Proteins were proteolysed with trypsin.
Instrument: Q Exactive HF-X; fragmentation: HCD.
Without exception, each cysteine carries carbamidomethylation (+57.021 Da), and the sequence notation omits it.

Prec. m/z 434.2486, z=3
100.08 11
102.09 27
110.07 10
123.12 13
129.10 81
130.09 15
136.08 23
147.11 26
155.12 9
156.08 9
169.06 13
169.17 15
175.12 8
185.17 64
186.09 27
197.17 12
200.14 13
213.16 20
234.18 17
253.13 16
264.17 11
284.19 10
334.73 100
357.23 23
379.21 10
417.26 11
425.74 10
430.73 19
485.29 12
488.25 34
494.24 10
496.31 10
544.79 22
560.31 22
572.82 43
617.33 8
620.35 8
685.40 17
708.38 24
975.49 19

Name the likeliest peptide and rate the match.
1. IVIN(deam)DKDQNLK (99%)

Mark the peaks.
* 147.11 = y1
* 617.33 = y5
* 430.73 = y7²⁺
* 975.49 = y8
* 488.25 = y8²⁺
* 544.79 = y9²⁺
* 213.16 = b2
* 129.10 = y1-H2O
* 130.09 = y1-NH3
* 185.17 = a2

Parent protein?
Penicillin-binding protein (CKN69_01585, A0A7Z8D0D1, Carnobacterium divergens), residues 323 to 333 (other genes whose proteins hold it: 1).

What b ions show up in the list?
b2.